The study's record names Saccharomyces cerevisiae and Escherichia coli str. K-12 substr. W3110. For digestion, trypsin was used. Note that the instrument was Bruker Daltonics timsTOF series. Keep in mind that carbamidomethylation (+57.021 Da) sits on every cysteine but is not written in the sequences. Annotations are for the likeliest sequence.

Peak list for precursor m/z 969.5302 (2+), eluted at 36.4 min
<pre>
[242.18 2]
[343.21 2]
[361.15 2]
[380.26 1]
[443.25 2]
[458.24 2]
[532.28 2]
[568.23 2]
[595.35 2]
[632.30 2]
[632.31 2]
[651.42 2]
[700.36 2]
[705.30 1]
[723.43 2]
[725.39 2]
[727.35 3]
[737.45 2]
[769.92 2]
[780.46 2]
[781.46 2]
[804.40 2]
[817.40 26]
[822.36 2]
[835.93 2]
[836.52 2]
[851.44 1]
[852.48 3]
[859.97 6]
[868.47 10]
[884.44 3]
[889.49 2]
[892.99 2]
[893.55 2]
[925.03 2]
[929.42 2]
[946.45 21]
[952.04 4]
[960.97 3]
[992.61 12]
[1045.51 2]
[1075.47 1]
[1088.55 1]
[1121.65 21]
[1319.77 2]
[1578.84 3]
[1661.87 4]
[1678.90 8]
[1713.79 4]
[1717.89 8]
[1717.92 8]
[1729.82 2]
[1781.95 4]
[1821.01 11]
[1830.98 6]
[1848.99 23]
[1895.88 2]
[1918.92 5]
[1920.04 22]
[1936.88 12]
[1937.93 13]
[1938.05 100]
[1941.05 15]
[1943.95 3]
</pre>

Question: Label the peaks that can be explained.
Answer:
532.28 y6
817.40 y9 +PTS
946.45 y10 +E
1045.51 y11 +V
1781.95 y18
651.42 b7
780.46 b8 +E
893.55 b9 +L
992.61 b10 +V
1121.65 b11 +E
1319.77 b13 +PT
1678.90 b17
868.47 b18^2+ +G
1848.99 b19 +I
929.42 y10-NH3
380.26 b4-H2O
1661.87 b17-NH3
1717.92 b18-H2O
1830.98 b19-H2O
242.18 a3
1821.01 a19
1938.05 parent
595.35 internal-PGVELV

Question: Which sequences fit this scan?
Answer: GVLKPGVELVEPTSGNTGIA, 0.99

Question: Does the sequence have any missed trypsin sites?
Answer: No missed sites.

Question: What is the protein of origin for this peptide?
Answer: Cysteine synthase A (cysK, P0ABK6, Escherichia coli), residues 57 to 76.

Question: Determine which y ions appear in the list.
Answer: y6, y9, y10, y11 and y18.

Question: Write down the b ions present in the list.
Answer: b7, b8, b9, b10, b11, b13, b17, b18 and b19.